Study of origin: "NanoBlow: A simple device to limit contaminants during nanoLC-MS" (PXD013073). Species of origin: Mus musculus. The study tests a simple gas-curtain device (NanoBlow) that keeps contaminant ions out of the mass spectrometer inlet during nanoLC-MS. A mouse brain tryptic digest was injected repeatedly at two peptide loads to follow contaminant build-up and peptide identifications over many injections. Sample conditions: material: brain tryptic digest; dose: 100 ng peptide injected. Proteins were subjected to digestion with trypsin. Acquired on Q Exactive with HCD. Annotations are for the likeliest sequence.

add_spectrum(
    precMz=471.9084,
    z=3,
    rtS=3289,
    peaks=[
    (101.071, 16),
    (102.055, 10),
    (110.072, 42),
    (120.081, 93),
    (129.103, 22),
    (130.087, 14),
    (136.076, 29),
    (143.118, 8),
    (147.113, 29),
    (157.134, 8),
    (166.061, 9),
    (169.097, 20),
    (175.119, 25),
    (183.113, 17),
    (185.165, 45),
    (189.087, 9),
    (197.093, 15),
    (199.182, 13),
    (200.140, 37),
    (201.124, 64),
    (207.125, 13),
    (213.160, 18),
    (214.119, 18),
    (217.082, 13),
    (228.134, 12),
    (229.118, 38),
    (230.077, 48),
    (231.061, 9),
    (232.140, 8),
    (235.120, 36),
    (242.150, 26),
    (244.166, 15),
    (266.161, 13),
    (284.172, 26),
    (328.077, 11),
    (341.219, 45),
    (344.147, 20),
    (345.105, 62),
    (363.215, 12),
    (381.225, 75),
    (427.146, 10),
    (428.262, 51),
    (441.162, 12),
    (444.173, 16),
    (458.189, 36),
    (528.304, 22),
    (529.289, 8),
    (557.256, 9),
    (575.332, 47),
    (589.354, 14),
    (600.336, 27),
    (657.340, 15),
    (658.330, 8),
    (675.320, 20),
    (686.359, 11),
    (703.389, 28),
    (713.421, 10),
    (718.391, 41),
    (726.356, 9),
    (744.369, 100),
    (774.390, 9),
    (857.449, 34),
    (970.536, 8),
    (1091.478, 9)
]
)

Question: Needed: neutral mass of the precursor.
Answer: 1412.703 Da = 3 × (m/z − 1.00728).

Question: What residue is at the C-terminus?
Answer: Residue: lysine (K).

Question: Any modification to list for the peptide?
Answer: No reportable modification.

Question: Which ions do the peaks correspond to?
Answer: imm. E 102.06; imm. H 110.07; imm. F 120.08; y1-H2O 129.10; y1-NH3 130.09; y1 147.11; b2-NH3 197.09; b2 214.12; y2-H2O 266.16; y2 284.17; int DDL 344.15; int NDD 345.11; y3-H2O 363.22; y3 381.23; b4-NH3 427.15; b4 444.17; int NDDL 458.19; b5 557.26; y5 657.34; y6-H2O 726.36; y6 744.37; y7 857.45; y8 970.54

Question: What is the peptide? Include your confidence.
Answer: VNDDLISEFPHK - very high

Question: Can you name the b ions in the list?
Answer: b2, b4 and b5.

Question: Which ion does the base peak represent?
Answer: Peak m/z 744.369 -> y6: the last 6 residues (SEFPHK), charge 1+.

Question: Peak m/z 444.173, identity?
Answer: m/z 444.173 represents b4, namely the first 4 residues (VNDD), charge 1+.

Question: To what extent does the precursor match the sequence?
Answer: The calculated m/z equals 471.9051; accordingly, the error equals +6.9 ppm.